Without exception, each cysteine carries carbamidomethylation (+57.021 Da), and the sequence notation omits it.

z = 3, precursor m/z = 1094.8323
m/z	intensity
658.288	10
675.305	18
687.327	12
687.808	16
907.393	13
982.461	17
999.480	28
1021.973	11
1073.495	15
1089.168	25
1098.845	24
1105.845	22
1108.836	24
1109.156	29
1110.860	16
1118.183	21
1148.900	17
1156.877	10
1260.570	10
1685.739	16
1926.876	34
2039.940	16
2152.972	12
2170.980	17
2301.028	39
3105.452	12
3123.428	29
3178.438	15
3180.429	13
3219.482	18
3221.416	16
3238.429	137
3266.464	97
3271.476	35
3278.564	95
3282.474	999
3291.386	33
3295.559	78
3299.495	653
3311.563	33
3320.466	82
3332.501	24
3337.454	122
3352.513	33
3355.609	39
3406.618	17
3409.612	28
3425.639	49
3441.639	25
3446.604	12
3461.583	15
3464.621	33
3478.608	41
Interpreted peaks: 675.305 (y5), 999.480 (y8), 687.808 (b12++), 907.393 (b15++), 1926.876 (b16), 2039.940 (b17), 658.288 (y5-NH3), 982.461 (y8-NH3), 1073.495 (precursor-CH4SO+++), 1089.168 (precursor-NH3+++), 3282.474 (precursor)
Plausible peptides: {"ADNNFNKEQQNAFYEILN[Ammonia-loss]M[Oxidation]PNLNEEQR": "speculative", "ADNNFNKEQQNAFYEILNM[Oxidation]PN[Ammonia-loss]LNEEQR": "speculative"}

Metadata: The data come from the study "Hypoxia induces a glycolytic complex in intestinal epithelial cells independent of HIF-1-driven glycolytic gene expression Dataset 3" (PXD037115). Sample species: Homo sapiens. The sample: strain: Caco-2; material: cells. The proteins were cleaved with trypsin. Instrument used: Q Exactive. Peaks come from MaxQuant's processed lists, in which most multiply charged fragments are given as 1+.